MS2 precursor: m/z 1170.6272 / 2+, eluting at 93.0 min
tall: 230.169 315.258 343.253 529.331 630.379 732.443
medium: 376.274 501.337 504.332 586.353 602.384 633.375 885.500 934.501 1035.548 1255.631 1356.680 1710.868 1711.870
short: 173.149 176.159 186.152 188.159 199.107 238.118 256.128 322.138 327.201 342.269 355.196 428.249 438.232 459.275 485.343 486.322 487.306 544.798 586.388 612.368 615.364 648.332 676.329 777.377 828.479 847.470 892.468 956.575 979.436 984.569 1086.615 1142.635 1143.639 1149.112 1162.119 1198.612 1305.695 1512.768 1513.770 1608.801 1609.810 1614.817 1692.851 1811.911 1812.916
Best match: [TMT6plex]-LWTPTGVTGYTSDVEQK[TMT6plex] (99%)
Mass error: -0.7 ppm; Explained intensity: 89%; Cleavages seen: 15 of 16; Precursor neutral mass: 2339.240 Da; Order not fixed by the main ion series: P4-T5
Fragment matches: 199.107 -> internal-TP, 230.169 -> whole tag, 238.118 -> internal-PTG-H2O, 256.128 -> internal-PTG, 315.258 -> a1+, 322.138 -> internal-TGY, 343.253 -> b1+, 355.196 -> internal-PTGV, 376.274 -> y1+, 486.322 -> y2-H2O+, 487.306 -> y2-NH3+, 501.337 -> a2+, 504.332 -> y2+, 529.331 -> b2+, 602.384 -> a3+, 612.368 -> b3-H2O+, 615.364 -> y3-H2O+, 630.379 -> b3+, 633.375 -> y3+, 732.443 -> y4+, 828.479 -> b5+, 847.470 -> y5+, 885.500 -> b6+, 934.501 -> y6+, 956.575 -> a7+, 984.569 -> b7+, 1035.548 -> y7+, 1142.635 -> b9+, 1143.639 -> b9+ iso1, 1162.119 -> p-NH3++, 1198.612 -> y8+, 1255.631 -> y9+, 1305.695 -> b10+, 1356.680 -> y10+, 1512.768 -> y12+, 1513.770 -> y12+ iso1, 1608.801 -> b13+, 1609.810 -> b13+ iso1, 1692.851 -> y14-H2O+, 1710.868 -> y14+, 1711.870 -> y14+ iso1, 1811.911 -> y15+, 1812.916 -> y15+ iso1

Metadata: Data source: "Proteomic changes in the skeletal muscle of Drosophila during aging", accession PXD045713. Sample from Drosophila melanogaster. Recorded for this sample: run type: fraction series; strain: w1118; material: thorax (skeletal muscle), male; mixed conditions: age 1 week and 8 weeks; fraction: 4. Proteins were digested with trypsin. Tandem mass spectra were obtained on Orbitrap Fusion by means of HCD fragmentation.